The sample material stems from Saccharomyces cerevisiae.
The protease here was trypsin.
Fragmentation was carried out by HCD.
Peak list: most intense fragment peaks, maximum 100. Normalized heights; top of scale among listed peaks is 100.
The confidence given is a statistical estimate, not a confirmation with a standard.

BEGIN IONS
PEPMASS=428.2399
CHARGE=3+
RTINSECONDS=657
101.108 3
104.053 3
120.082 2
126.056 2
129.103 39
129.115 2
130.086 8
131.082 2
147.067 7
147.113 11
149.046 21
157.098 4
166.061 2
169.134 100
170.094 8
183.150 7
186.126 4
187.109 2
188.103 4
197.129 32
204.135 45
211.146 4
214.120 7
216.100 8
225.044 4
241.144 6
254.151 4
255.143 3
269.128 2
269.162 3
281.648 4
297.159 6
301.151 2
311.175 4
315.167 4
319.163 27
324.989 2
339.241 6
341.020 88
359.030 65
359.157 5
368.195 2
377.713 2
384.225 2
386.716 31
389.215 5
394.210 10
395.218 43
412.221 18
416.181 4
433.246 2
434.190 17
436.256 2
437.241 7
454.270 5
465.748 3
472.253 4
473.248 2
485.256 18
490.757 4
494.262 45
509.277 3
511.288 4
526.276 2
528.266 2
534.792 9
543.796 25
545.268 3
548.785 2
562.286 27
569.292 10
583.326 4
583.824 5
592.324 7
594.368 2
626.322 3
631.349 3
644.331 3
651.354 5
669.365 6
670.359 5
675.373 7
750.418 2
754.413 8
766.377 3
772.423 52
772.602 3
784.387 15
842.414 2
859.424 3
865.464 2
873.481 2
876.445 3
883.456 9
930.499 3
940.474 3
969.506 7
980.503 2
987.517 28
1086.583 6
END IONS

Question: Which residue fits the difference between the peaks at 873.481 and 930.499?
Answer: The separation is 57.018, consistent with glycine (G) at residue mass 57.021.

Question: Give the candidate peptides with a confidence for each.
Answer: VPVGGTPIKDN[+0.9840]GK
Match probability: 0.99
Next best: none found

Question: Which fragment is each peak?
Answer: 101.108: Imm-K | 129.103: y1-H2O | 130.086: y1-NH3 | 147.113: y1 | 157.098: internal-VG | 169.134: a2 | 183.150: internal-PI-CO | 186.126: y2-H2O | 187.109: y2-NH3 | 197.129: b2 | 204.135: y2 | 211.146: internal-PI | 214.120: internal-VGG | 216.100: internal-GGT | 254.151: internal-PVG | 281.648: y5++ | 301.151: y3-H2O | 311.175: internal-PVGG | 315.167: internal-VGGT | 319.163: y3 | 339.241: internal-PIK | 359.157: internal-KDN[+0.9840] | 377.713: y7-H2O++ | 386.716: y7++ | 395.218: y12+++ | 412.221: internal-PVGGT | 416.181: y4-H2O | 434.190: y4 | 437.241: y8++ | 454.270: internal-PIKD | 465.748: y9++ | 485.256: y10-H2O++ | 494.262: y10++ | 509.277: internal-PVGGTP | 511.288: b6 | 534.792: y11-H2O++ | 543.796: y11++ | 562.286: y5 | 569.292: internal-PIKDN[+0.9840] | 592.324: y12++ | 626.322: internal-PIKDN[+0.9840]G | 675.373: y6 | 754.413: y7-H2O | 772.423: y7 | 873.481: y8 | 930.499: y9 | 969.506: y10-H2O | 987.517: y10 | 1086.583: y11